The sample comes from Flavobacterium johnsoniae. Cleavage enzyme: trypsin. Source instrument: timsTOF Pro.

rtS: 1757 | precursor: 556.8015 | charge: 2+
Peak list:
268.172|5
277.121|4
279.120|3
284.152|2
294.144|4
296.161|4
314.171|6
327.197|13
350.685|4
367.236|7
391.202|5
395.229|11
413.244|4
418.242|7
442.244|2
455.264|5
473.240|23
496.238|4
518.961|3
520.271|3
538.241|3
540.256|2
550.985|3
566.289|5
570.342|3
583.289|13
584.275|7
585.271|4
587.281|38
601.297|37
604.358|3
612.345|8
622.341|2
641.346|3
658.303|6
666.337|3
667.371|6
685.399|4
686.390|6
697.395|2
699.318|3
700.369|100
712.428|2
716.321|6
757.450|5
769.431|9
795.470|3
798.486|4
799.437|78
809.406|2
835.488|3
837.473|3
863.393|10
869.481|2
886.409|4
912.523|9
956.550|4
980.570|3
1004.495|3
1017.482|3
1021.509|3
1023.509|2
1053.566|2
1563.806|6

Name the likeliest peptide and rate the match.
EAIVVQYYK - secure, 99%

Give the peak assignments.
473.240: y3 +YYK
601.297: y4 +Q
700.369: y5 +V
350.685: y5²⁺
799.437: y6 +V
912.523: y7 +I
314.171: b3 +EAI
413.244: b4 +V
583.289: y4-H2O
584.275: y4-NH3
296.161: b3-H2O
395.229: b4-H2O

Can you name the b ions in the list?
b3 and b4.